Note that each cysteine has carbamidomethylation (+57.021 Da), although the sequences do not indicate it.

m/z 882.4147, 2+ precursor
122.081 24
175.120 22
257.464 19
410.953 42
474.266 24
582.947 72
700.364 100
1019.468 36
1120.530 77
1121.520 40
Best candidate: GGSNQSITGFDPEGLER
Conf.: 0.90
Alternative assignments: -
Calculated monoisotopic mass: 1762.8122 Da
Mass error: +1.5 ppm
Intensity explained: 49%
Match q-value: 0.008
Source protein: AAA+ ATPase domain-containing protein (THAPSDRAFT_21258, B8BU90)
Position in protein: 26-42
Matched peaks: y1 at 175.120, y4 at 474.266, y6 at 700.364, y10 at 1120.530

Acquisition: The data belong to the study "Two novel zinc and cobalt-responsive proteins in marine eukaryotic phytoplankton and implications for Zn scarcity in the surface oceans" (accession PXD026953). Conditions of this sample: organism: Thalassiosira pseudonana; strain: CCMP1335; material: whole cells; treatment: zinc added (no cobalt); time: log phase; medium: EDTA-buffered trace metal seawater medium. Peptides were generated by digestion with trypsin. Acquisition instrument: Q Exactive.